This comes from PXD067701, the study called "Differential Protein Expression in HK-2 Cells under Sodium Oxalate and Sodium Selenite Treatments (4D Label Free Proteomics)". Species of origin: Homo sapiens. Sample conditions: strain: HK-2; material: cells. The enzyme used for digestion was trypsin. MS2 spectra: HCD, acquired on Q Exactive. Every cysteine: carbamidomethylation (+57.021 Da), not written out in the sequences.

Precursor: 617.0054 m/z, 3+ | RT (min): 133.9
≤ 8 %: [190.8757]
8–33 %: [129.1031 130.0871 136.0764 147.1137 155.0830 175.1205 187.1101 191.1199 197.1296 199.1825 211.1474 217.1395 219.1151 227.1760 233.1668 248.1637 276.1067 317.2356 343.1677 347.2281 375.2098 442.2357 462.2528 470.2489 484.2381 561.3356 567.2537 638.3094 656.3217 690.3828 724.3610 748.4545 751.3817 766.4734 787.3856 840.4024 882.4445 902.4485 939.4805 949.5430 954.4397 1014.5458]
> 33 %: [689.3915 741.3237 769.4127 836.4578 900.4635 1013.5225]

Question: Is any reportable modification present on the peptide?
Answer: None to report.

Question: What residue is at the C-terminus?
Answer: Lysine (K)

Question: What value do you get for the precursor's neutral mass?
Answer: 1847.994 Da = 3 × (m/z − 1.00728).

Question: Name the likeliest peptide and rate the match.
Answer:
1. LPGISETAMIFAGVDVTK	0.99

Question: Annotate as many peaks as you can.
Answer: y1-H2O (129.10); y1-NH3 (130.09); y1 (147.11); internal PG (155.08); internal FA-CO (191.12); b2 (211.15); internal FA (219.12); y2 (248.16); y3 (347.23); y4 (462.25); y5 (561.34); y7 (689.39); b8 (769.41); y8 (836.46); b9-H2O (882.44); b9 (900.46); y9 (949.54); b10 (1013.52)